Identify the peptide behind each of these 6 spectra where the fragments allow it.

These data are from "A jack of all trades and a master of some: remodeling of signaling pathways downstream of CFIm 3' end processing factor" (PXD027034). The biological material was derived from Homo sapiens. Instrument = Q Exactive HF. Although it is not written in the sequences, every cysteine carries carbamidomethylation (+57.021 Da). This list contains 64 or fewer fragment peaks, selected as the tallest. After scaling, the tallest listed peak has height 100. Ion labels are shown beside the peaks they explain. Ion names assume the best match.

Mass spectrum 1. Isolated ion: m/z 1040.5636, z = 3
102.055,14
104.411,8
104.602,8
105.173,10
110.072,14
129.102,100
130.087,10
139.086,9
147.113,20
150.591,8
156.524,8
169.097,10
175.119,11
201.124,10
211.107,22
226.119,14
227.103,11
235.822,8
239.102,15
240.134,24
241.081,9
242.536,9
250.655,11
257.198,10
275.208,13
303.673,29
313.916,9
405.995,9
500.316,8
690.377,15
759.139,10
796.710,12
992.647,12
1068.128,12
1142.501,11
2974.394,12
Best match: unassigned

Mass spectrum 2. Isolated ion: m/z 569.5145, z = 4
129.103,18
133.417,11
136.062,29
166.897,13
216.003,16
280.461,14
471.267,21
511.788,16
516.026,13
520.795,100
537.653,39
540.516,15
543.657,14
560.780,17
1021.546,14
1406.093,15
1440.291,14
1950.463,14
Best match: none found

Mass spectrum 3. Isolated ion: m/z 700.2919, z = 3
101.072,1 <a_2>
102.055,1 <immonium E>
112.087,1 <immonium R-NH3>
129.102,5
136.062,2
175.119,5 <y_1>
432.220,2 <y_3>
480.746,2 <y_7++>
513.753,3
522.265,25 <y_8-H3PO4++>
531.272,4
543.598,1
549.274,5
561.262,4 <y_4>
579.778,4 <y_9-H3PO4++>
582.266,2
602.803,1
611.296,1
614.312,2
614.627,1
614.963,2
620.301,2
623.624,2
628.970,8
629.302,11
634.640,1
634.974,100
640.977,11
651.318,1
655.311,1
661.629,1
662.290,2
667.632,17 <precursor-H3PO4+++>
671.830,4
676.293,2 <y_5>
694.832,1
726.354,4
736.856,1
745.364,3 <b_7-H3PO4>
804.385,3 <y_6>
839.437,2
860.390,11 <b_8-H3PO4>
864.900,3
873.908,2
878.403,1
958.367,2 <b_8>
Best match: AGET(+79.97)RFTDT(+79.97)RKDEQER
Confidence: 60%
Next best: AGETRFT(+79.97)DT(+79.97)RKDEQER (confidence 40%)
Source protein: Elongation factor 2 (EEF2, P13639); Protein's organism: Homo sapiens

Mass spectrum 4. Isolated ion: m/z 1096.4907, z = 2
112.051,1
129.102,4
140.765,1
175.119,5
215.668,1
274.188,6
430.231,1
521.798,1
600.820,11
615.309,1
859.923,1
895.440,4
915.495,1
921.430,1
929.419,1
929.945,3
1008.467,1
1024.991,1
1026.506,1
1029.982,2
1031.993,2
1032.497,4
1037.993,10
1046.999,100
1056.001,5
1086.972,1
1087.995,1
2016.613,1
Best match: none found

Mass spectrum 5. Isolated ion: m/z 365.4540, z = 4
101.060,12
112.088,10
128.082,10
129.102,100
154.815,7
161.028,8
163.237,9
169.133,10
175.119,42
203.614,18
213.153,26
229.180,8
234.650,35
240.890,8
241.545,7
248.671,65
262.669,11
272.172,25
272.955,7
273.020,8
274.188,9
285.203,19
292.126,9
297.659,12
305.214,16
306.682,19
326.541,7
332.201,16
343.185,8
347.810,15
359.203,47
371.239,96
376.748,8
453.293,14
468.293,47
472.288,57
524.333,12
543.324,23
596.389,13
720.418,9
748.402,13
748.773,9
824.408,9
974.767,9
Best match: unknown

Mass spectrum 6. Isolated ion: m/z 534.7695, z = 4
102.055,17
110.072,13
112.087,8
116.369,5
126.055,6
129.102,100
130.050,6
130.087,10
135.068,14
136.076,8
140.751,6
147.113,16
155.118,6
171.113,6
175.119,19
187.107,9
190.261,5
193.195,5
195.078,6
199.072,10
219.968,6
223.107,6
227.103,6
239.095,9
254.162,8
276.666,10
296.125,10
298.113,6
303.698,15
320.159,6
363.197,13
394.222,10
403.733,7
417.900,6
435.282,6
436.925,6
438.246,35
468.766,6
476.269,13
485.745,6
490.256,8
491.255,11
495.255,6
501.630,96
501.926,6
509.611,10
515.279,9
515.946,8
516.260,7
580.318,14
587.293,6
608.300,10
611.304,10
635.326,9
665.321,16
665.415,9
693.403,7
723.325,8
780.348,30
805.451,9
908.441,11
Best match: no confident match